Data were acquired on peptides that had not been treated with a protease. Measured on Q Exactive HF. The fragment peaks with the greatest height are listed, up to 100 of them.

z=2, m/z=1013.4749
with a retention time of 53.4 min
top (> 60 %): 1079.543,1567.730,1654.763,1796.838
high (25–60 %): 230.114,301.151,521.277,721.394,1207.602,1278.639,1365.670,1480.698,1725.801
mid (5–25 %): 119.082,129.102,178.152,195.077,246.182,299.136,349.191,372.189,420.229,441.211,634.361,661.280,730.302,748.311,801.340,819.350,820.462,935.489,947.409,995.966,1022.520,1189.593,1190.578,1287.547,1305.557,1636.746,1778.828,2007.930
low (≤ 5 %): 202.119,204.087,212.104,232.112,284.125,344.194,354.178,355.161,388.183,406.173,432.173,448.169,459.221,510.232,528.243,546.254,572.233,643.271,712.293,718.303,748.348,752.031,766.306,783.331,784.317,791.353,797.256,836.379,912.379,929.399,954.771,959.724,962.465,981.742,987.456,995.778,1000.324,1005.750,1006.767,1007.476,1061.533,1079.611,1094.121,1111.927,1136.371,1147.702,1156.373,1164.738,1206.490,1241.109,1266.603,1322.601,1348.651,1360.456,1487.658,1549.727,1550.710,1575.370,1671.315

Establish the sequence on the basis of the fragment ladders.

The neutral mass is 2024.935 Da for the 2+ precursor at m/z 1013.4749.

y ions in order from the C-terminus, measured from water plus a proton (19.018):
y2 246.182: +227.164 = a gap that fits K + V (order open)
y3 349.191: +103.009 = C
y4 420.229: +71.038 = A
y5 521.277: +101.048 = T
y6 634.361: +113.084 = L/I
y7 721.394: +87.033 = S
y8 820.462: +99.068 = V
y9 935.489: +115.027 = D
y10 1022.520: +87.031 = S
y11 1079.543: +57.023 = G
y12 1207.602: +128.059 = Q
y13 1278.639: +71.037 = A
y14 1365.670: +87.031 = S
y15 1480.698: +115.028 = D
y16 1567.730: +87.032 = S
y17 1654.763: +87.033 = S
y18 1725.801: +71.038 = A
y19 1796.838: +71.037 = A
Step from the last y ion to MH+: 229.10 = a gap that fits Q + T (order open)

b ladder, starting at 1.007 for a proton, read from the N-terminus:
b2 230.114: +229.107 = a gap that fits Q + T (order open)
b3 301.151: +71.037 = A
b4 372.189: +71.038 = A
b5 459.221: +87.032 = S
b6 546.254: +87.033 = S
b7 661.280: +115.026 = D
b8 748.311: +87.031 = S
b9 819.350: +71.039 = A
b10 947.409: +128.059 = Q
b? 1206.490: +259.081 = a gap that fits M + Q (order open)
b? 1305.557: +99.067 = V

What the steps support is [229.107]AASSDSAQGSDVSLTAC[227.164]; they leave the rest open. I and L are not distinguished.

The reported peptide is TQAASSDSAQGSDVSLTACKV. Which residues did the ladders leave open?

229.107 = TQ (calculated 229.106)
227.164 = KV (calculated 227.163)
Peptide mass: 2024.932 Da (calculated).

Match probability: 99%
Fragment assignments: a2 at 202.119 | b2-H2O at 212.104 | b2 at 230.114 | internal CK at 232.112 | y2 at 246.182 | b3-NH3 at 284.125 | b3 at 301.151 | a4 at 344.194 | y3 at 349.191 | b4-H2O at 354.178 | b4-NH3 at 355.161 | b4 at 372.189 | y4 at 420.229 | b5-H2O at 441.211 | b5 at 459.221 | y5 at 521.277 | b6-H2O at 528.243 | b6 at 546.254 | y6 at 634.361 | b7-H2O at 643.271 | b7 at 661.280 | y7 at 721.394 | b8-H2O at 730.302 | b8 at 748.311 | a9 at 791.353 | b9-H2O at 801.340 | b9 at 819.350 | y8 at 820.462 | b10-H2O at 929.399 | y9 at 935.489 | b10 at 947.409 | y10 at 1022.520 | y11-H2O at 1061.533 | y11 at 1079.543 | y12-H2O at 1189.593 | y12-NH3 at 1190.578 | b13 at 1206.490 | y12 at 1207.602 | y13 at 1278.639 | b14-H2O at 1287.547 | b14 at 1305.557 | y14-NH3 at 1348.651 | y14 at 1365.670 | y15 at 1480.698 | b16-H2O at 1487.658 | y16-H2O at 1549.727 | y16-NH3 at 1550.710 | y16 at 1567.730 | y17-H2O at 1636.746 | y17 at 1654.763 | y18 at 1725.801 | y19-H2O at 1778.828 | y19 at 1796.838